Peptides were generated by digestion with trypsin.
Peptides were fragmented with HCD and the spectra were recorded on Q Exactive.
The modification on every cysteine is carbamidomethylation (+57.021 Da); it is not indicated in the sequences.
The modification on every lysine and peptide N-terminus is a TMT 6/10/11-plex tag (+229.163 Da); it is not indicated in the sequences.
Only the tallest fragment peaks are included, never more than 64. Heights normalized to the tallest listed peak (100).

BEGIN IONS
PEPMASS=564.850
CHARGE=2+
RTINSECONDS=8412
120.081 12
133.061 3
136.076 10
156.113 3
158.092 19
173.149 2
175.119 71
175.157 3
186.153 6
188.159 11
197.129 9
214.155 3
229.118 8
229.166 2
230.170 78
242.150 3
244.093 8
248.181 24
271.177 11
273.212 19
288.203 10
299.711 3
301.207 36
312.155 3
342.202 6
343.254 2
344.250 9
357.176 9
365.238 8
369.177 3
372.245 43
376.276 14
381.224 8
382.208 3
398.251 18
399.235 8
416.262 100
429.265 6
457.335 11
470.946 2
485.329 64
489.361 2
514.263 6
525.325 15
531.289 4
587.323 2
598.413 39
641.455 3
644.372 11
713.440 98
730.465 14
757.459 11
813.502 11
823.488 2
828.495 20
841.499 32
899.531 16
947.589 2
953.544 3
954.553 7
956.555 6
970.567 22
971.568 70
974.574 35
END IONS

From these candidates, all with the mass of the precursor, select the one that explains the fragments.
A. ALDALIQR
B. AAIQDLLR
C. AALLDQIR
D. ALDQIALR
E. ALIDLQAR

C - AALLDQIR.

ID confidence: secure, 99%
Peak assignments: y1-NH3 = 158.092, y1 = 175.119, int(QI-CO) = 214.155, int(LD) = 229.118, tag ion = 230.170, int(QI) = 242.150, int(DQ) = 244.093, y2-NH3 = 271.177, a1 = 273.212, y2 = 288.203, b1 = 301.207, int(LLD) = 342.202, a2 = 344.250, int(LDQ) = 357.176, b2 = 372.245, y3-H2O = 398.251, y3-NH3 = 399.235, y3 = 416.262, a3 = 457.335, b3 = 485.329, y4-NH3 = 514.263, y4 = 531.289, b4 = 598.413, y5 = 644.372, b5 = 713.440, y6 = 757.459, a6 = 813.502, b6-H2O = 823.488, y7 = 828.495, b6 = 841.499